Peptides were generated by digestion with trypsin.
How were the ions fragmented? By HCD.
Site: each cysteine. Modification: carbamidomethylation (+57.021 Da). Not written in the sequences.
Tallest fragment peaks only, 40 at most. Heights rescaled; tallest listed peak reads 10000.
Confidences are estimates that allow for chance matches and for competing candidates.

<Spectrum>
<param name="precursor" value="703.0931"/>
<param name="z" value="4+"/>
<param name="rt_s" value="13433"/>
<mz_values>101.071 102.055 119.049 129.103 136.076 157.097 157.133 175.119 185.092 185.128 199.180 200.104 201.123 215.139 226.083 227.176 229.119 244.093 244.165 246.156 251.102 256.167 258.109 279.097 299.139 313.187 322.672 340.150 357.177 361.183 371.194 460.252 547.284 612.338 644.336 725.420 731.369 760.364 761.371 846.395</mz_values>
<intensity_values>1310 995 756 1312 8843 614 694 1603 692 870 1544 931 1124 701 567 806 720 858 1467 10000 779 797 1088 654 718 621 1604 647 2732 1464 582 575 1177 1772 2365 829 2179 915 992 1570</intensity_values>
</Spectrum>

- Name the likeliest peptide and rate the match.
  VEQIAAIAQELNELDYYDSPSVN[+0.9840]AR
Confidence in the match: 0.99
Lower-ranked matches: none in contention

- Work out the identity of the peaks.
  101.071 is imm. Q; 102.055 is imm. E; 136.076 is imm. Y; 157.097 is internal-SP-CO; 157.133 is internal-IA-CO; 175.119 is y1; 185.092 is internal-SP; 185.128 is internal-IA; 200.104 is internal-AQ; 201.123 is a2; 226.083 is internal-NE-H2O; 229.119 is b2; 244.093 is internal-NE; 246.156 is y2; 251.102 is internal-DY-CO; 256.167 is internal-IAA; 258.109 is internal-EQ; 279.097 is internal-DY; 313.187 is internal-QIA; 322.672 is y6++; 340.150 is b3-NH3; 357.177 is b3; 361.183 is y3; 371.194 is internal-EQI; 460.252 is y4; 547.284 is y5; 612.338 is b6; 644.336 is y6; 725.420 is b7; 731.369 is y7; 846.395 is y8